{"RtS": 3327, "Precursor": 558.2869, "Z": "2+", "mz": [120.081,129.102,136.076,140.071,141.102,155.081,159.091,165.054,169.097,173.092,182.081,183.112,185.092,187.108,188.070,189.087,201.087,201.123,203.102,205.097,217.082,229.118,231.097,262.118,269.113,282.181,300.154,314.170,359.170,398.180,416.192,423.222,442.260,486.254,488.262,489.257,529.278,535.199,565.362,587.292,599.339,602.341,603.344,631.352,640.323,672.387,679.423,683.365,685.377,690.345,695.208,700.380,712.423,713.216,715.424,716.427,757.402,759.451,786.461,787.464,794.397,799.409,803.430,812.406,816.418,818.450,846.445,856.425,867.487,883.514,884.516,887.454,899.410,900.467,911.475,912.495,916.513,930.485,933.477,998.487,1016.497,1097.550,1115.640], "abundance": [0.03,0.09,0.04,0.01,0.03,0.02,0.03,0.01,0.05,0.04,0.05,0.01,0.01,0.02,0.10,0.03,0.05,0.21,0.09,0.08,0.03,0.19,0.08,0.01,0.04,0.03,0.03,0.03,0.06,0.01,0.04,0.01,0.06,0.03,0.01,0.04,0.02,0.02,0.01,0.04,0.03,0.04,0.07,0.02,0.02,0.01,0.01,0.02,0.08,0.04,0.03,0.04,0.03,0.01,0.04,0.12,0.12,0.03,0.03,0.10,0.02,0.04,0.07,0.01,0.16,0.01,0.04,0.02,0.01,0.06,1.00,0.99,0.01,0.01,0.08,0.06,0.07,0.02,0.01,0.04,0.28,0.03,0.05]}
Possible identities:
1. VEAMRLGPGW (firm)
Mods: none | Calculated monoisotopic mass: 1114.5593 Da | Precursor mass error: -0.1 ppm | Intensity explained: 46% | Bond coverage: 9 of 9 | Protein's organism: Homo sapiens
Fragment ions: y1 205.10; y2 262.12; y3 359.17; y4 416.19; y5 529.28; y6 685.38; y7 816.42; y8 887.45; y9 1016.50; b2 229.12; b3 300.15; b5 587.29; b6 700.38; b7 757.40; b9 911.48; y4-H2O 398.18; y9-H2O 998.49; a2 201.12; a6 672.39; int(GP) 155.08; int(EA-CO) 173.09; int(EA) 201.09; imm W 159.09
Likely also present: TEPALLQRW, 2+, precursor 557.31. Ions: b2 231.10; y3 489.26; y4 602.34; y5 715.42; y6 786.46; y7 883.51

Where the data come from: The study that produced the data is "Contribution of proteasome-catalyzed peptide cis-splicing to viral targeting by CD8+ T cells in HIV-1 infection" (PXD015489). The biological source of the sample is Homo sapiens. Sample details: strain: C8166; material: T cell line cells; treatment: uninfected; extract: HLA class I-bound peptides (W6/32 immunoprecipitation). Was there a digestion step? No, the peptides were measured without protease treatment. Instrument: Orbitrap Fusion Lumos.